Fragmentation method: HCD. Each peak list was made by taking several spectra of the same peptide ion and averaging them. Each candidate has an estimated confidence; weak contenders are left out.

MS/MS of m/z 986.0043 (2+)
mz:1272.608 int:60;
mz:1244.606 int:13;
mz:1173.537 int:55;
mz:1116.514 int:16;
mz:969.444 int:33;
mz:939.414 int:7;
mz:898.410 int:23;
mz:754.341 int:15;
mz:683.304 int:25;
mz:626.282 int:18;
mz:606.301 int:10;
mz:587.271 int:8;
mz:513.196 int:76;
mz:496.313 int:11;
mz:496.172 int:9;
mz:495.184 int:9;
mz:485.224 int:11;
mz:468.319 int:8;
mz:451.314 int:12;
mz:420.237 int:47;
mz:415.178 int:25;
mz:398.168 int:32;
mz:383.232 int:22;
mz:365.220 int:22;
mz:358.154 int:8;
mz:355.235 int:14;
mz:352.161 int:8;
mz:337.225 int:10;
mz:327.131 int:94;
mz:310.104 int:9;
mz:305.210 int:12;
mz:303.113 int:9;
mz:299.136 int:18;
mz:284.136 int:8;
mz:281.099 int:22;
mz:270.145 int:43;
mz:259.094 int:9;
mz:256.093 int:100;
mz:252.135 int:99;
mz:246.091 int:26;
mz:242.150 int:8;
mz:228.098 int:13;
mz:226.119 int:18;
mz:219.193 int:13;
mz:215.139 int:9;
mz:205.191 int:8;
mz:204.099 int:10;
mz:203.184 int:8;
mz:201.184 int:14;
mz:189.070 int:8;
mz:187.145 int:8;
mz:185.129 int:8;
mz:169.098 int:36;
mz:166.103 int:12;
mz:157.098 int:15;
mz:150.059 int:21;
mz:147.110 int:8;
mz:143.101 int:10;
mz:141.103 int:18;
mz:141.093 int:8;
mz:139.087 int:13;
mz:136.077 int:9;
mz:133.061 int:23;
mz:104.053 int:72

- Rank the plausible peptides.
  (itraq8)-N(deam)GEYEAFGVPATILAN (99%)

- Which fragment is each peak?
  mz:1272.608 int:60 b(9);
mz:1244.606 int:13 a(9);
mz:1173.537 int:55 b(8);
mz:1116.514 int:16 b(7);
mz:969.444 int:33 b(6);
mz:939.414 int:7 unknown;
mz:898.410 int:23 b(5);
mz:754.341 int:15 unknown;
mz:683.304 int:25 unknown;
mz:626.282 int:18 unknown;
mz:606.301 int:10 b(3);
mz:587.271 int:8 unknown;
mz:513.196 int:76 unknown;
mz:496.313 int:11 int(PATIL);
mz:496.172 int:9 unknown;
mz:495.184 int:9 unknown;
mz:485.224 int:11 unknown;
mz:468.319 int:8 unknown;
mz:451.314 int:12 unknown;
mz:420.237 int:47 b(1);
mz:415.178 int:25 unknown;
mz:398.168 int:32 unknown;
mz:383.232 int:22 int(PATI);
mz:365.220 int:22 unknown;
mz:358.154 int:8 unknown;
mz:355.235 int:14 unknown;
mz:352.161 int:8 unknown;
mz:337.225 int:10 unknown;
mz:327.131 int:94 unknown;
mz:310.104 int:9 unknown;
mz:305.210 int:12 cleaved tag;
mz:303.113 int:9 unknown;
mz:299.136 int:18 unknown;
mz:284.136 int:8 unknown;
mz:281.099 int:22 unknown;
mz:270.145 int:43 int(PAT);
mz:259.094 int:9 unknown;
mz:256.093 int:100 unknown;
mz:252.135 int:99 int(PAT-H2O);
mz:246.091 int:26 unknown;
mz:242.150 int:8 unknown;
mz:228.098 int:13 unknown;
mz:226.119 int:18 unknown;
mz:219.193 int:13 unknown;
mz:215.139 int:9 unknown;
mz:205.191 int:8 unknown;
mz:204.099 int:10 y(2);
mz:203.184 int:8 unknown;
mz:201.184 int:14 unknown;
mz:189.070 int:8 unknown;
mz:187.145 int:8 unknown;
mz:185.129 int:8 unknown;
mz:169.098 int:36 unknown;
mz:166.103 int:12 unknown;
mz:157.098 int:15 unknown;
mz:150.059 int:21 unknown;
mz:147.110 int:8 unknown;
mz:143.101 int:10 unknown;
mz:141.103 int:18 unknown;
mz:141.093 int:8 unknown;
mz:139.087 int:13 unknown;
mz:136.077 int:9 imm. Y;
mz:133.061 int:23 y(1);
mz:104.053 int:72 unknown

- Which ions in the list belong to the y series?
  y1 and y2.

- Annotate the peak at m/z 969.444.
  Identity of m/z 969.444: b(6) - the first 6 residues (NGEYEA), charge 1+.

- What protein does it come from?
  Inducible ornithine decarboxylase (speF, P24169), residues 507 to 522.